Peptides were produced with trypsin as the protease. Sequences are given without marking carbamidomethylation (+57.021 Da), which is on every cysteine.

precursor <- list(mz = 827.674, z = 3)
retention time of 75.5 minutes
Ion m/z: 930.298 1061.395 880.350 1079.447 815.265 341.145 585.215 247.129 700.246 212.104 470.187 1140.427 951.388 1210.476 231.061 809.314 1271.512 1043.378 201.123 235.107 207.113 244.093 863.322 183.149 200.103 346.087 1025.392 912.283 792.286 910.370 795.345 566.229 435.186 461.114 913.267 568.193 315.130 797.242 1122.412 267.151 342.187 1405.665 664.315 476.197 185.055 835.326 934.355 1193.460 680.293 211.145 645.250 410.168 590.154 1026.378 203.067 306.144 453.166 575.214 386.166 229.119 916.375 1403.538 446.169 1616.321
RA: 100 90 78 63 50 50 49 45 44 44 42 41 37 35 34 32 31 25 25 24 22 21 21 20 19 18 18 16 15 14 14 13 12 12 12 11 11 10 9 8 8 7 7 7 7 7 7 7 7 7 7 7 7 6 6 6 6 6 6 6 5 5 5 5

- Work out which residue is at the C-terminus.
  Leucine or isoleucine (L/I).

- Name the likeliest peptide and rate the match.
  YAAEMNEAAQMPLPNEEDDDDL - secure

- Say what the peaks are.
  y2 = 247.129, y9 = 1061.395, y11 = 1271.512, b2 = 235.107, b3 = 306.144, b4 = 435.186, b5 = 566.229, b7 = 809.314, b8 = 880.350, b9 = 951.388, b10 = 1079.447, b11 = 1210.476, y2-18 = 229.119, y9-18 = 1043.378, b7-17 = 792.286, b8-17 = 863.322, b9-17 = 934.355, b11-17 = 1193.460, a2 = 207.113, PL-28 internal = 183.149, AQ internal = 200.103, DD-28 internal = 203.067, PL internal = 211.145, PN internal = 212.104, DD internal = 231.061, NE internal = 244.093, NEA internal = 315.130, PNE internal = 341.145, MPL internal = 342.187, DDD internal = 346.087, NEAA internal = 386.166, AEMN internal = 446.169, DDDD internal = 461.114, PNEE internal = 470.187, PNEED internal = 585.215, PNEEDD internal = 700.246